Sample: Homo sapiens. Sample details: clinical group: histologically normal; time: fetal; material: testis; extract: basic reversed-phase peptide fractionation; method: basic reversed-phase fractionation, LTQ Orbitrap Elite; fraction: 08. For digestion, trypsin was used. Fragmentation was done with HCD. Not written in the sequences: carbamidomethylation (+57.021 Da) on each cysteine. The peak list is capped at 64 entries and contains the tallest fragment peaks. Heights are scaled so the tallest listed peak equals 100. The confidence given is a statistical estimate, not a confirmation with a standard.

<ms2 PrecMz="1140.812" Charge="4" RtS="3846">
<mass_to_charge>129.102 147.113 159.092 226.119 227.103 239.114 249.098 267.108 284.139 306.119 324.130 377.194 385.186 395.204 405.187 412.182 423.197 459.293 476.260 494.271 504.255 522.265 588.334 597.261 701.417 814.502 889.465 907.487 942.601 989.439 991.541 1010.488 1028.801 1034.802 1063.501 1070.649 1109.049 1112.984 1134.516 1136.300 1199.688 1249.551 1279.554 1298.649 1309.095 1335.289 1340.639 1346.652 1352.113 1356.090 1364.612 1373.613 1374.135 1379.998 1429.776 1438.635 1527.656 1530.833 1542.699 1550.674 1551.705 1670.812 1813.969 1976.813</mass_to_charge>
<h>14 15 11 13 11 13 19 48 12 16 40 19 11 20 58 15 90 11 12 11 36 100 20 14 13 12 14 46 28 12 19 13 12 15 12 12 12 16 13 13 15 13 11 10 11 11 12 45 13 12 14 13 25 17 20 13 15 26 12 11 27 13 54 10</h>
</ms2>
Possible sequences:
* EHGVVPQADNATPSERFEGPYTDFTPWTTEEQKLLEQALK via the M+1 peak - 90%
Modified residues: none; Molecular formula: C203H304N52O68; Cleavages seen: 17 of 39; Taxon: Homo sapiens
Interpreted peaks: 522.27 -> b5, 423.20 -> b4, 405.19 -> b4-H2O, 1813.97 -> y15, 267.11 -> b2, 907.49 -> y15^2, 1346.65 -> y35^3, 324.13 -> b3, 504.26 -> b5-H2O, 942.60 -> y8, 1530.83 -> y13, 395.20 -> a4, 1429.78 -> y12, 588.33 -> y5, 249.10 -> b2-H2O, 306.12 -> b3-H2O, 412.18 -> int PQAD, 1199.69 -> y10, 147.11 -> y1, 1364.61 -> b25-H2O^2, 129.10 -> y1-H2O, 597.26 -> int PQADNA, 701.42 -> y6, 1373.61 -> b25^2, 226.12 -> int PQ, 1670.81 -> y28^2, 1249.55 -> b23^2, 239.11 -> a2, 1136.30 -> parent-NH3^4, 1070.65 -> y9, 814.50 -> y7, 284.14 -> int PW, 459.29 -> y4, 385.19 -> int TPW, 159.09 -> immonium W, 494.27 -> a5